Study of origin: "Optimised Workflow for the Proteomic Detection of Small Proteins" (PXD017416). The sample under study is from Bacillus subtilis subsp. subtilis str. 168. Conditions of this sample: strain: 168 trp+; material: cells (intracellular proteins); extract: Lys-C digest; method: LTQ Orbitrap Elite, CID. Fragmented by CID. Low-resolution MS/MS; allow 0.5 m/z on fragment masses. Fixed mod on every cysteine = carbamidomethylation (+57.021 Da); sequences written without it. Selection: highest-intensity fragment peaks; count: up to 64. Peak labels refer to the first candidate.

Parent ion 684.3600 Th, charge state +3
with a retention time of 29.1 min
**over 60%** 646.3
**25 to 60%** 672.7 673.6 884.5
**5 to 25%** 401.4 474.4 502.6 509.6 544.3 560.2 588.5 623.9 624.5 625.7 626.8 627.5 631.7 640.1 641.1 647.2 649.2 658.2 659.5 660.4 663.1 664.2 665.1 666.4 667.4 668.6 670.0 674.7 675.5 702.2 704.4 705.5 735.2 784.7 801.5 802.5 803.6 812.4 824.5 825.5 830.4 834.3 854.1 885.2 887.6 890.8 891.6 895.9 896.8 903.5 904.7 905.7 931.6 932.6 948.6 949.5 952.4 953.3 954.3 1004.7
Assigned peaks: 588.5 -> y5; 903.5 -> y8 +NNS; 1004.7 -> y9 +T; 812.4 -> y14(2+); 890.8 -> y16(2+) +GV; 646.3 -> y17(3+) +R; 801.5 -> b7; 401.4 -> b7(2+); 948.6 -> b8 +F; 854.1 -> b15(2+); 904.7 -> b16(2+) +T; 673.6 -> y12-18(2+); 802.5 -> b7 iso1; 949.5 -> b8 iso1
Assignment: DRGVPYLFVTNNSSRTPK (99%)
Modifications: none
Formula: C90H143N27O28
Calculated mass: 2050.0596 Da
Share of listed intensity explained: 31%
Backbone bonds with an ion: 10 of 17
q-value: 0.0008
Protein: 5'-nucleotidase YutF (yutF, O32125)
Position in protein: 34-51
Measured neutral mass: 2050.058 Da
Order not shown by the fragments: G3-V4, P5-L7, N11-S13, S14-R15, P17-K18